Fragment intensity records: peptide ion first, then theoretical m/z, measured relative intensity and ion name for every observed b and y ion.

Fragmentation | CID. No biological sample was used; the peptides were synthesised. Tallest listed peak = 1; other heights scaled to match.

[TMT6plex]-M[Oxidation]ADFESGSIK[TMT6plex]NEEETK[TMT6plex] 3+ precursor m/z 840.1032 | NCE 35
563.270/0.20(b3) 978.494/1.00(y6) 1021.493/0.20(b14++) 1072.017/0.20(b15++)

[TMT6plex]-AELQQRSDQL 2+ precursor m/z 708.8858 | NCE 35
301.207/0.02(b1) 430.250/0.07(b2) 478.280/0.05(b6++) 521.796/0.02(b7++) 543.334/0.08(b3) 579.309/1.00(b8++) 618.321/0.01(y5) 643.339/0.14(b9++)
671.393/0.06(b4) 746.379/0.02(y6) 799.451/0.03(b5) 874.438/0.02(y7) 987.522/0.06(y8) 1116.564/0.03(y9)

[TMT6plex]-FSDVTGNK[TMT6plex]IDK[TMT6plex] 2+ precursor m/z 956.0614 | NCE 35
376.276/0.68(y1) 377.239/0.13(b1) 464.271/0.07(b2) 491.303/0.07(y2) 566.858/0.04(y6++) 579.298/0.71(b3) 604.387/0.06(y3) 617.382/0.08(y7++)
654.372/0.04(b8++) 666.916/0.59(y8++) 678.366/0.15(b4) 710.914/0.11(b9++) 724.430/0.06(y9++) 768.427/0.85(b10++) 779.414/0.12(b5) 836.435/0.05(b6)
950.478/0.01(b7) 961.645/0.02(y4) 1075.688/0.06(y5) 1132.709/0.18(y6) 1233.757/0.24(y7) 1307.736/0.08(b8) 1332.825/0.57(y8) 1420.820/0.13(b9)
1447.852/0.06(y9) 1534.884/0.15(y10) 1535.847/1.00(b10)

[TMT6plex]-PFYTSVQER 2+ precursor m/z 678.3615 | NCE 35
304.162/0.06(y2) 327.223/0.06(b1) 360.188/0.04(y6++) 432.220/0.08(y3) 474.291/0.51(b2) 515.254/0.04(y8++) 531.289/0.15(y4) 618.321/0.32(y5)
637.355/0.68(b3) 719.368/0.60(y6) 738.402/0.45(b4) 825.434/0.68(b5) 882.432/0.74(y7) 924.503/0.70(b6) 1029.500/0.36(y8) 1052.561/0.60(b7)
1181.604/1.00(b8)

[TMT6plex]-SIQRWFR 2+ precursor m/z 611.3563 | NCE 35
175.119/0.15(y1) 317.202/0.15(b1) 322.187/0.08(y2) 357.727/0.46(b4++) 430.286/0.23(b2) 450.766/0.23(b5++) 508.267/0.46(y3) 524.300/0.77(b6++)
558.345/0.31(b3) 664.368/0.15(y4) 714.446/0.38(b4) 792.426/0.08(y5) 900.525/0.15(b5) 905.510/0.08(y6) 1047.594/1.00(b6)

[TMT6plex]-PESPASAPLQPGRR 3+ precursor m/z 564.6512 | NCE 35
175.119/0.23(y1) 194.624/0.01(y3++) 243.151/0.18(y4++) 307.180/0.08(y5++) 327.223/0.01(b1) 331.220/0.01(y2) 363.722/0.03(y6++) 388.242/0.02(y3)
412.248/0.58(y7++) 447.767/0.22(y8++) 456.266/0.39(b2) 485.294/0.71(y4) 491.283/0.11(y9++) 526.802/0.08(y10++) 543.298/1.00(b3) 575.328/0.16(y11++)
613.353/0.15(y5) 618.844/0.93(y12++) 640.350/0.02(b4) 683.365/0.13(y13++) 711.387/0.32(b5) 726.437/0.08(y6) 759.417/0.77(b13++) 798.419/0.37(b6)
823.490/0.23(y7) 869.457/0.93(b7) 894.527/0.02(y8) 966.509/0.02(b8) 981.559/0.02(y9) 1052.596/0.01(y10) 1079.593/0.11(b9) 1149.649/0.01(y11)
1207.652/0.10(b10) 1361.726/0.01(b12)

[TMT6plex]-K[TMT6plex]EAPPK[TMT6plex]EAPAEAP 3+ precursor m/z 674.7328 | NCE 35
358.739/0.13(b2++) 394.258/0.22(b3++) 442.784/0.09(b4++) 484.240/0.04(y5) 569.819/0.35(y9++) 587.428/0.09(b1) 618.345/0.13(y10++) 653.864/0.30(y11++)
734.461/0.22(b7++) 769.979/0.39(b8++) 787.508/0.13(b3) 818.505/0.09(b9++) 854.024/0.17(b10++) 918.545/0.78(b11++) 954.064/1.00(b12++) 1235.683/0.04(y10)